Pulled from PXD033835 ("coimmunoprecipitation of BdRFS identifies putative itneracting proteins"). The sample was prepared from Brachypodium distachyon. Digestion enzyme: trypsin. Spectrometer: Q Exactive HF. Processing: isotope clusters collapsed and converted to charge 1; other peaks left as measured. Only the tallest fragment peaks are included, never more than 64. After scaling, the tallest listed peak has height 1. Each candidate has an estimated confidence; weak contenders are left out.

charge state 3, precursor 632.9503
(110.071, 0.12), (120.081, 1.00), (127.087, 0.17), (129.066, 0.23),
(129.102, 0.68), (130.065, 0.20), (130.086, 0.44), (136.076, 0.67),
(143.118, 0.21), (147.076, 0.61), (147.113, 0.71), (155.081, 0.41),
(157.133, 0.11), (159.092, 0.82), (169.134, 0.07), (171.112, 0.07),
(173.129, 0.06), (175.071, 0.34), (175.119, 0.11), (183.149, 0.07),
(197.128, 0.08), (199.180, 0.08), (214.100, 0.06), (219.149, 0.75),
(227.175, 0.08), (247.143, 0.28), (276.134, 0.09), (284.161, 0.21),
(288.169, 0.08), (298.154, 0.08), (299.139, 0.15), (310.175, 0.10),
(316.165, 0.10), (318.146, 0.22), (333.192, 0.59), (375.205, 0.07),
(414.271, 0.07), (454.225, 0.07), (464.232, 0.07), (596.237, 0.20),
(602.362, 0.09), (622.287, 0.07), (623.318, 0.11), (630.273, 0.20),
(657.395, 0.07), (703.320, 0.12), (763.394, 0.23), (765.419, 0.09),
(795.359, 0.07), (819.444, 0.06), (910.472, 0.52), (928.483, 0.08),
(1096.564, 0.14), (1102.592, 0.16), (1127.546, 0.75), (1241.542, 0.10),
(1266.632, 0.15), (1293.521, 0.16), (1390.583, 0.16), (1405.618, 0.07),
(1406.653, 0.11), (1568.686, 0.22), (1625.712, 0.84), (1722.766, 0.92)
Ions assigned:
147.113,y1
333.192,y2
464.232,y3
1127.546,y8
703.320,y10++
1568.686,y11
1625.712,y12
1722.766,y13
175.071,b2
129.102,y1-H2O
130.086,y1-NH3
316.165,y2-NH3
147.076,a2
127.087,int. PG-CO
155.081,int. PG
318.146,int. PGY
596.237,int. PGYYD
136.076,Imm-Y
159.092,Imm-W
Peptide candidates: {"SSPGYYDGRYWTMWK": 0.99}
Modified residues: none
Molecular formula: C89H117N21O24S
Mass error: -0.5 ppm
Observed mass: 1895.829 Da
Cleavage: one end was not made by the enzyme
Residues whose order the peaks leave open: Y6-D7, G8-T12